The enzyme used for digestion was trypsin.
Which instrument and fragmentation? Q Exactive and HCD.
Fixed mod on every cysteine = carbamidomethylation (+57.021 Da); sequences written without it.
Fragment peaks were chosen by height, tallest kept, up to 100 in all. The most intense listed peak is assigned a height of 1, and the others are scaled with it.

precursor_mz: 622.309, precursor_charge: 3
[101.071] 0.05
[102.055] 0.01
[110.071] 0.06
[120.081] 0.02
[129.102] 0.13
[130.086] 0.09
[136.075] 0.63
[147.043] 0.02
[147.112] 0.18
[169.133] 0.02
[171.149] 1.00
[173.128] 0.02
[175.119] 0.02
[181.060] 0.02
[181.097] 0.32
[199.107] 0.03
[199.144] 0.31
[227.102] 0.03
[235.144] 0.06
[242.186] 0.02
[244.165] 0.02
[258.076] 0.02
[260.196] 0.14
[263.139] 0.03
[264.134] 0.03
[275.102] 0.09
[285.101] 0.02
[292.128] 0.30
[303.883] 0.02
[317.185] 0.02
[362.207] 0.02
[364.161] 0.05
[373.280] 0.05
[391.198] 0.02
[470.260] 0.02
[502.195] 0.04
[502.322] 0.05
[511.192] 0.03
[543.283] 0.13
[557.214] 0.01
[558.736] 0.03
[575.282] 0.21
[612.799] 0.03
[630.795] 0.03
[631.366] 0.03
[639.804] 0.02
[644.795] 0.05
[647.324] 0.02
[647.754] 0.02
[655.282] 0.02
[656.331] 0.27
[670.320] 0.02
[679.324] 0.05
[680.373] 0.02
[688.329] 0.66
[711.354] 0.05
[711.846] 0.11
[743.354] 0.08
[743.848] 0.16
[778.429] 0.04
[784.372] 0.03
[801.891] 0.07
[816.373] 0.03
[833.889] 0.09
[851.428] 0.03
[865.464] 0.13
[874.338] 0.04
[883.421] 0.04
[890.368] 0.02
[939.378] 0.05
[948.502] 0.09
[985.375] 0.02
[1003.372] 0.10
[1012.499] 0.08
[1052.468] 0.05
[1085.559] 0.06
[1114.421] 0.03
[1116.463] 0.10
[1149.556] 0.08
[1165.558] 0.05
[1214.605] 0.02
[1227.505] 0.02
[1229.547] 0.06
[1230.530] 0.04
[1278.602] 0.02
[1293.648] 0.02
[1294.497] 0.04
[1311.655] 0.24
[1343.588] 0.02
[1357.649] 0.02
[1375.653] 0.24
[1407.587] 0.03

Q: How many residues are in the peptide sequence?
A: Length: 15 residues.

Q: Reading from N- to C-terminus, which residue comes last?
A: Lysine (K)

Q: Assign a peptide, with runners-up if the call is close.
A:
1. VVYQPEHM(ox)SFEELLK | very high

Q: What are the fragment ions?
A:
171.149 → a2
688.329 → y11 2+
136.075 → imm. Y
199.144 → b2
292.128 → internal YQ
656.331 → y11-CH4SO 2+
1375.653 → y11
1311.655 → y11-CH4SO
575.282 → y9 2+
147.112 → y1
743.848 → y12-NH3 2+
260.196 → y2
129.102 → y1-H2O
865.464 → y7
543.283 → y9-CH4SO 2+
130.086 → y1-NH3
833.889 → y13 2+
948.502 → y8-CH4SO
1012.499 → y8
743.354 → y12-H2O 2+
1149.556 → y9
801.891 → y13-CH4SO 2+
1085.559 → y9-CH4SO
110.071 → imm. H
235.144 → internal VY-CO
373.280 → y3
101.071 → imm. Q
364.161 → internal PEH
679.324 → y11-H2O 2+
502.322 → y4
883.421 → y14 2+
778.429 → y6
851.428 → y14-CH4SO 2+
227.102 → internal PE
630.795 → y10-H2O 2+
511.192 → internal PEHM(ox)
264.134 → internal YQ-CO
631.366 → y5
199.107 → internal PE-CO
263.139 → internal VY
1278.602 → y10
242.186 → y2-H2O
391.198 → internal VYQ
1357.649 → y11-H2O
639.804 → y10 2+
1214.605 → y10-CH4SO
362.207 → b3
120.081 → imm. F
285.101 → internal HM(ox)
102.055 → imm. E